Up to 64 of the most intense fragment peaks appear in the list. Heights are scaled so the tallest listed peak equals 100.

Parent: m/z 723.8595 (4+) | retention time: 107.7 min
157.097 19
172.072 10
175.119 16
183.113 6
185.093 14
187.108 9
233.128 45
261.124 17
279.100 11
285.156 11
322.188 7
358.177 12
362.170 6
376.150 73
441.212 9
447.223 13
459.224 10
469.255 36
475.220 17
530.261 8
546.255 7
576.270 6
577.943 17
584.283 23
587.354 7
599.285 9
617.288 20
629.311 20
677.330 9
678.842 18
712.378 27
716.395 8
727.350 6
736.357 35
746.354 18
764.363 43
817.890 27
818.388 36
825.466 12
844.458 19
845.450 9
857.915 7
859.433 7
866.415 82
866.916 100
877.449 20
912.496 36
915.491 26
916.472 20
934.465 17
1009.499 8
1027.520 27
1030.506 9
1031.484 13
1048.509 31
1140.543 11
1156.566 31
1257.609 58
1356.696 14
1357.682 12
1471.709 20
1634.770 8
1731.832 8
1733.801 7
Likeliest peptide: SPPYTAFLGNLPYDVTEDSIKDFFR
Confidence: confident
Modified residues: none | Calculated mass: 2891.4018 Da | Error: +2.5 ppm | Share of listed intensity explained: 86% | Backbone bonds with an ion: 21 of 24 | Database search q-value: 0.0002 | Protein: Eukaryotic translation initiation factor 4B (Eif4b, Q5RKG9) | Location: 93-117 | Taxon: Rattus norvegicus
Peak identities:
157.097 19 a2
172.072 10 int GN
175.119 16 y1
183.113 6 unassigned
185.093 14 b2
187.108 9 unassigned
233.128 45 int PY-28
261.124 17 int PY
279.100 11 int YD
285.156 11 int LGN
322.188 7 y2
358.177 12 int PPY
362.170 6 int PYT
376.150 73 int PYD
441.212 9 unassigned
447.223 13 unassigned
459.224 10 int PPYT
469.255 36 y3
475.220 17 int PYDV
530.261 8 int PPYTA
546.255 7 b5
576.270 6 int PYDVT
577.943 17 y14^3
584.283 23 y4
587.354 7 unassigned
599.285 9 b6-18
617.288 20 b6
629.311 20 y10^2
677.330 9 int PPYTAF
678.842 18 y11^2
712.378 27 y5
716.395 8 unassigned
727.350 6 y12-18^2
736.357 35 y12^2
746.354 18 b7-18
764.363 43 b7
817.890 27 y13^2
818.388 36 y13^2 iso1
825.466 12 y6
844.458 19 unassigned
845.450 9 unassigned
857.915 7 unassigned
859.433 7 b8-18
866.415 82 y14^2
866.916 100 y14^2 iso1
877.449 20 b8
912.496 36 y7
915.491 26 unassigned
916.472 20 unassigned
934.465 17 b9
1009.499 8 y8-18
1027.520 27 y8
1030.506 9 b10-18
1031.484 13 b10-17
1048.509 31 b10
1140.543 11 unassigned
1156.566 31 y9
1257.609 58 y10
1356.696 14 unassigned
1357.682 12 unassigned
1471.709 20 y12
1634.770 8 y13
1731.832 8 y14
1733.801 7 unassigned

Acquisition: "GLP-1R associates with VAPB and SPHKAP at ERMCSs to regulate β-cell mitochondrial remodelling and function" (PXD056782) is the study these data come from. The biological source of the sample is Rattus norvegicus. The sample: material: beta cell line (insulinoma cells); extract: anti-FLAG co-immunoprecipitate, on-bead tryptic digest. Cleaved with trypsin. Fragmentation was carried out by HCD, with Q Exactive as the instrument.